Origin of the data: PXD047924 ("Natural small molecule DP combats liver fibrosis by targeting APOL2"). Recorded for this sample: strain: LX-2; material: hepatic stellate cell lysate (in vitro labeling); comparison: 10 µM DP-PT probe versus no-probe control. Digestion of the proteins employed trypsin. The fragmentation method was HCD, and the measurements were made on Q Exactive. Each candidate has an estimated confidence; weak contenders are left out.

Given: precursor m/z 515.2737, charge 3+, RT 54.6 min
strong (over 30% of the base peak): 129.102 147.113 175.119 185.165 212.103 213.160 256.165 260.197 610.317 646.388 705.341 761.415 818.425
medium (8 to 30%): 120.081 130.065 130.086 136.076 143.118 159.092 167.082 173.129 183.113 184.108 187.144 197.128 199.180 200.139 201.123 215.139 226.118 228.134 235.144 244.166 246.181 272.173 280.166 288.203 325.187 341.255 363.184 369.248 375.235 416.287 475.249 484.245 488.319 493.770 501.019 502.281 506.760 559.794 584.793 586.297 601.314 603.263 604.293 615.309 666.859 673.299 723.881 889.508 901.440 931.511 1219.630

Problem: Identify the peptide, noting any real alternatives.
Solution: {"PNITDNKDGTITVR": 0.99}

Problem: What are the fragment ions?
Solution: y1 175.119, a2 184.108, b2 212.103, b3 325.187, y3 375.235, y4 488.319, y9-NH3^2 493.770, y9^2 502.281, y10^2 559.794, y11-H2O^2 601.314, y11^2 610.317, y6 646.388, y12^2 666.859, y13^2 723.881, y7 761.415, y8 889.508, y11 1219.630

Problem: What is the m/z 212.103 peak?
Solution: m/z 212.103 is assigned as b2, that is, the first 2 residues (PN), charge 1+.